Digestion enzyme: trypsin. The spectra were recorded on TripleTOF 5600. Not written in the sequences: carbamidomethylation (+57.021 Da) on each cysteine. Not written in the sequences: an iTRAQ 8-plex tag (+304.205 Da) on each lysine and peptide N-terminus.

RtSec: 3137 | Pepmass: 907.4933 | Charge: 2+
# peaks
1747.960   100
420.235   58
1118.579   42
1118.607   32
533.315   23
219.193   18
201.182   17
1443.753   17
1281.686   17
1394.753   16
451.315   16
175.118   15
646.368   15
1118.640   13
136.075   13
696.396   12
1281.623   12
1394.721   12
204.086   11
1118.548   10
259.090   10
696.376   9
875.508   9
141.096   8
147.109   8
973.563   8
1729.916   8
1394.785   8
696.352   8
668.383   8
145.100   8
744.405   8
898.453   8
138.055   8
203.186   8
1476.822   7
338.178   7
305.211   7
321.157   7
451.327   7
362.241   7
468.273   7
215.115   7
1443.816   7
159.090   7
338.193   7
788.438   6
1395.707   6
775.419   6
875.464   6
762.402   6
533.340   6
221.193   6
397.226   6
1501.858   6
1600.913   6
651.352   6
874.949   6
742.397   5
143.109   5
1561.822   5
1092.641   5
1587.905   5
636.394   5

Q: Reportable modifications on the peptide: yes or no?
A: No modifications to list.

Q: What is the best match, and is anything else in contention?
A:
  DIYPLWALAEYR | 99%

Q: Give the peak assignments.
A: 136.075 immonium Y; 159.090 immonium W; 175.118 y1+; 305.211 whole tag; 321.157 y2-NH3+; 338.178 y2+; 397.226 int. PLW; 420.235 b1+; 533.315 b2+; 651.352 y5+; 668.383 a3+; 696.396 b3+; 775.419 b4-H2O+; 1118.607 y9+; 1281.686 y10+; 1394.753 y11+; 1476.822 b10+

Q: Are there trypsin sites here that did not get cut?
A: Missed cleavages: none.

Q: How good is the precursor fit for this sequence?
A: That is an error of +0.2 ppm, since the calculated m/z is 907.4931.

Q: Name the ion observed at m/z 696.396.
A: The ion observed at m/z 696.396 is b3+. It represents the first 3 residues (DIY), charge 1+.